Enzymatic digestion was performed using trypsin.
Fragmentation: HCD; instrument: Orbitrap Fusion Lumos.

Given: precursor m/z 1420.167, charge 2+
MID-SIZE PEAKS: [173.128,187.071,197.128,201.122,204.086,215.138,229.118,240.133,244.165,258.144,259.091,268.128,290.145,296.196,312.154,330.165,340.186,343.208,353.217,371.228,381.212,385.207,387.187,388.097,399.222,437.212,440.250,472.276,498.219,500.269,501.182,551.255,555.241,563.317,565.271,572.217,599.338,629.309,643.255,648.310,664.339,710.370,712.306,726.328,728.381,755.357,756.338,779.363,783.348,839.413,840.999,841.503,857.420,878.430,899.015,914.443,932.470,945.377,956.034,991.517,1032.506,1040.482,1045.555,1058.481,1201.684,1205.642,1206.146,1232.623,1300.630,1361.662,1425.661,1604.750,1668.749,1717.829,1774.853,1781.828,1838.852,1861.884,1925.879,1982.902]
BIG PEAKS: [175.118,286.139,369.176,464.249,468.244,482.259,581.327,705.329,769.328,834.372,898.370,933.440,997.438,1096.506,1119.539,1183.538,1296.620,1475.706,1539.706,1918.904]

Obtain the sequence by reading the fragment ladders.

The precursor at m/z 1420.167 with charge 2+ has a neutral mass of 2838.319 Da.

y ions in order from the C-terminus, measured from water plus a proton (19.018):
y1 175.118: +156.100 = R
y2 290.145: +115.027 = D
y3 437.212: +147.067 = F
y4 565.271: +128.059 = Q
y5 712.306: +147.035 = M(+15.99)
y6 769.328: +57.022 = G
y7 898.370: +129.042 = E
y8 997.438: +99.068 = V
y9 1096.506: +99.068 = V
y10 1183.538: +87.032 = S
y11 1296.620: +113.082 = L/I
y12 1425.661: +129.041 = E
y13 1539.706: +114.045 = N
y14 1668.749: +129.043 = E
y15 1781.828: +113.079 = L/I
y16 1838.852: +57.024 = G
y17 1925.879: +87.027 = S
y18 1982.902: +57.023 = G
Last y ion to MH+: 856.42 = a gap, left open

Beginning at a proton (1.007), read the b ions from the N-terminus:
b? 187.071: +186.064 = a mass that would fit W, or A + D, or E + G
b? 286.139: +99.068 = V
b? 399.222: +113.083 = L/I
b? 500.269: +101.047 = T
b? 599.338: +99.069 = V
b? 728.381: +129.043 = E
b? 857.420: +129.039 = E
b? 914.443: +57.023 = G
b? 1300.630: +386.187 = a gap, left open

Result: [gap 186.064]VLTVEEGSGLENELSVVEGM(+15.99)QFDR, incomplete where a mass is shown. Read L as L or I.

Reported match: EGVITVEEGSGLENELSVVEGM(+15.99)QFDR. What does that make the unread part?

The gap of 186.064 is EG, calculated 186.064.
The peptide's calculated mass is 2838.323 Da.

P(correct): 99%
Explained peaks:
175.118 y1+
290.145 y2+
437.212 y3+
565.271 y4+
712.306 y5+
769.328 y6+
898.370 y7+
997.438 y8+
1096.506 y9+
1183.538 y10+
1296.620 y11+
1425.661 y12+
1539.706 y13+
1668.749 y14+
1781.828 y15+
1838.852 y16+
1925.879 y17+
1982.902 y18+
187.071 b2+
286.139 b3+
399.222 b4+
500.269 b5+
599.338 b6+
728.381 b7+
857.420 b8+
914.443 b9+
1300.630 b13+
648.310 y5-CH4SO+
705.329 y6-CH4SO+
834.372 y7-CH4SO+
933.440 y8-CH4SO+
1032.506 y9-CH4SO+
1119.539 y10-CH4SO+
1232.623 y11-CH4SO+
1361.662 y12-CH4SO+
1475.706 y13-CH4SO+
1604.750 y14-CH4SO+
1717.829 y15-CH4SO+
1774.853 y16-CH4SO+
1861.884 y17-CH4SO+
1918.904 y18-CH4SO+
268.128 b3-H2O+
381.212 b4-H2O+
482.259 b5-H2O+
581.327 b6-H2O+
710.370 b7-H2O+
839.413 b8-H2O+
1040.482 b11-H2O+
258.144 a3+
371.228 a4+
472.276 a5+
173.128 int(TV-CO)
197.128 int(IT-H2O)
201.122 int(TV)
215.138 int(IT)
229.118 int(VE)
259.091 int(EE)
312.154 int(TVE-H2O)
330.165 int(TVE)
385.207 int(VVEG)
387.187 int(SGLE)